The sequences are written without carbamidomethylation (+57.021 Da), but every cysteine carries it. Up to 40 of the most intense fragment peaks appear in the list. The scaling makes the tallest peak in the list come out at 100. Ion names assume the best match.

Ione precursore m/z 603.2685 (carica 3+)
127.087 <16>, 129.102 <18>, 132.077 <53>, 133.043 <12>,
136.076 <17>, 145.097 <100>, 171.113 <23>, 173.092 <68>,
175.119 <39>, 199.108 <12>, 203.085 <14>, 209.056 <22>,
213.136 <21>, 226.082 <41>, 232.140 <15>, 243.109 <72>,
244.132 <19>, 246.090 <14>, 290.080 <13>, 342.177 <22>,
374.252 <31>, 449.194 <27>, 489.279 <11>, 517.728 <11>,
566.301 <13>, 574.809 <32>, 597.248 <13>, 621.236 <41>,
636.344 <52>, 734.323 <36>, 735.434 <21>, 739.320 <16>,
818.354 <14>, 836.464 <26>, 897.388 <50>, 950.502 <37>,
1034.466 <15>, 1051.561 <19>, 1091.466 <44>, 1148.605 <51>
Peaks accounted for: 175.119 (y1+), 449.194 (y3+), 621.236 (y5+), 734.323 (y6+), 897.388 (y7+), 517.728 (y8++), 1091.466 (y9+), 818.354 (y14++), 173.092 (b2+), 244.132 (b3+), 145.097 (a2+), 171.113 (int(LG)), 290.080 (int(CE)), 133.043 (imm C(cam)), 136.076 (imm Y)
Putative peptide: TAAACELGHYIGDNCR
Estimated confidence: near certain
Monoisotopic mass: 1806.7778 Da
Matched intensity: 44%
Bonds covered: 9 of 15
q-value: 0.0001
Probable second peptide in the scan: NQVAMNPTNTVFDAKR (3+), giving 243.109 (b2+), 342.177 (b3+), 374.252 (y3+), 489.279 (y4+), 636.344 (y5+), 836.464 (y7+), 950.502 (y8+), 1148.605 (y10+)

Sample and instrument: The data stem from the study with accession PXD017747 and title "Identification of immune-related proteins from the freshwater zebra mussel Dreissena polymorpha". This sample is of Dreissena polymorpha origin. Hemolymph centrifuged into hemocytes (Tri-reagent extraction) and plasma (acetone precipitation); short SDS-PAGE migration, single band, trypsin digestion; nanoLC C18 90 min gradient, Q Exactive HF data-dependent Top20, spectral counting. The enzyme used for digestion was trypsin. For these measurements the instrument was Q Exactive HF.